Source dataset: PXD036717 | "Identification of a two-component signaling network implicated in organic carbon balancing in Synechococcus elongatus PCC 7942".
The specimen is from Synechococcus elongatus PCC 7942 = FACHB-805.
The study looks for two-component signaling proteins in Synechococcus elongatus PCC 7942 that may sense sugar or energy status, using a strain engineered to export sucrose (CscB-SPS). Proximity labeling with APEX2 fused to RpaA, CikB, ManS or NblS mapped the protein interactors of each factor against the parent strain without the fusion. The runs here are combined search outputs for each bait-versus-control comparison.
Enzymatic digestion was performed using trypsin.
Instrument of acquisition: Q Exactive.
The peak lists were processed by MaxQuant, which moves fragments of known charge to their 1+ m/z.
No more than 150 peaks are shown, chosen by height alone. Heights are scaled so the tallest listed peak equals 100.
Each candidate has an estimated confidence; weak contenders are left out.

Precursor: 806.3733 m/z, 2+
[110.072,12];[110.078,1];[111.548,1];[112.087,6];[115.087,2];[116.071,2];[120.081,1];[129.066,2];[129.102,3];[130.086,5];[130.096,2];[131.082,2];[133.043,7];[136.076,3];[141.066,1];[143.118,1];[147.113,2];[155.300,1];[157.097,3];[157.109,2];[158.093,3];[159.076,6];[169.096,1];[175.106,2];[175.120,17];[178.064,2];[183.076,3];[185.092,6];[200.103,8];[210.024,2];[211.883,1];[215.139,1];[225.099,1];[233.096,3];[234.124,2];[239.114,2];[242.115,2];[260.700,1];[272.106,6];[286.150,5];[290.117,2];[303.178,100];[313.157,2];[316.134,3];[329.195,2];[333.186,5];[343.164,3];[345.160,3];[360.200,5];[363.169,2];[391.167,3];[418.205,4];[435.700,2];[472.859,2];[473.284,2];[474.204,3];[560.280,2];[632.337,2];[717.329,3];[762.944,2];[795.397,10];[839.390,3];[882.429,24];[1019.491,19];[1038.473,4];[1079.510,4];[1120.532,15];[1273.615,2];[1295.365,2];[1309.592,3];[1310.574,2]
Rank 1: GTMTTTHSYTLDQR - 99%
PTMs: none; Chemical formula: C66H106N20O25S; Precursor mass error: -2.4 ppm; Explained intensity: 69%; Order taken from the database: G1-T2, T10-L11
Fragment assignments: 175.120 (y1); 303.178 (y2); 418.205 (y3); 632.337 (y5); 795.397 (y6); 882.429 (y7); 1019.491 (y8); 1120.532 (y9); 159.076 (b2); 290.117 (b3); 391.167 (b4); 1309.592 (b12); 157.109 (y1-H2O); 158.093 (y1-NH3); 286.150 (y2-NH3); 141.066 (b2-H2O); 272.106 (b3-H2O); 474.204 (b5-H2O); 131.082 (a2); 363.169 (a4); 215.139 (internal TL); 225.099 (internal HS); 233.096 (internal TM); 239.114 (internal TH); 110.072 (immonium H); 112.087 (immonium R-NH3); 136.076 (immonium Y)